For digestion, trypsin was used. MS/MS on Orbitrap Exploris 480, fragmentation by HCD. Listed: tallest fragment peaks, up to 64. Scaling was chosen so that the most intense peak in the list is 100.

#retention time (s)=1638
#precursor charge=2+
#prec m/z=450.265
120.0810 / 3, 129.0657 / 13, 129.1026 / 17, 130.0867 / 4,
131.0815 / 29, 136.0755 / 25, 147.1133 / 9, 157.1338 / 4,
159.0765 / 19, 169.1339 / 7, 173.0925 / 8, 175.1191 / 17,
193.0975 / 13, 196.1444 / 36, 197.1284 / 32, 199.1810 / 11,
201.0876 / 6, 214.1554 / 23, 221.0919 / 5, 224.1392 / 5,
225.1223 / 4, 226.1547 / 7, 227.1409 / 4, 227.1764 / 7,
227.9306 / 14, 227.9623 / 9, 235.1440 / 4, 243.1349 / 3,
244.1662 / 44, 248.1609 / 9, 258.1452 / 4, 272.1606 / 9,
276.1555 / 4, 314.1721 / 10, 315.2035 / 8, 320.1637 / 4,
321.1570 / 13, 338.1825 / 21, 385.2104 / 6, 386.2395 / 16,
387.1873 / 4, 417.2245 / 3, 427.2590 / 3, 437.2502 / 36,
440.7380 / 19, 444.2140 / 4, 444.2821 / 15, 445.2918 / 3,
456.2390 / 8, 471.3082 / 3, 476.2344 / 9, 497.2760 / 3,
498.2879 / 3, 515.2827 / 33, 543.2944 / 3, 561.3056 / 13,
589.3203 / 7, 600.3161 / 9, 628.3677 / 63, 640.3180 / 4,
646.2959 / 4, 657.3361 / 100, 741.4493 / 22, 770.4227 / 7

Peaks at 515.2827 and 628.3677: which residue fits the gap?
A residue mass of 113.0841, that of leucine or isoleucine (L/I), matches the observed gap of 113.0850.

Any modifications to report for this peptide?
None to report.

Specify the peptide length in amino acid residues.
9 residues long.

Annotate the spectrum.
147.1133 y1, 244.1662 y2, 315.2035 y3, 386.2395 y4, 515.2827 y5, 258.1452 y5++, 628.3677 y6, 741.4493 y7, 159.0765 b2, 272.1606 b3, 129.1026 y1-H2O, 130.0867 y1-NH3, 226.1547 y2-H2O, 227.1409 y2-NH3, 497.2760 y5-H2O, 131.0815 a2, 314.1721 internal LEA, 385.2104 internal LEAA, 427.2590 internal AILE

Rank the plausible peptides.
{"SAILEAAPK": "99%"}
Probably co-isolated: QIGYVYR [z=2] - 175.1191 y1, 338.1825 y2, 437.2502 y3, 561.3056 b5, 600.3161 y4, 657.3361 y5, 770.4227 y6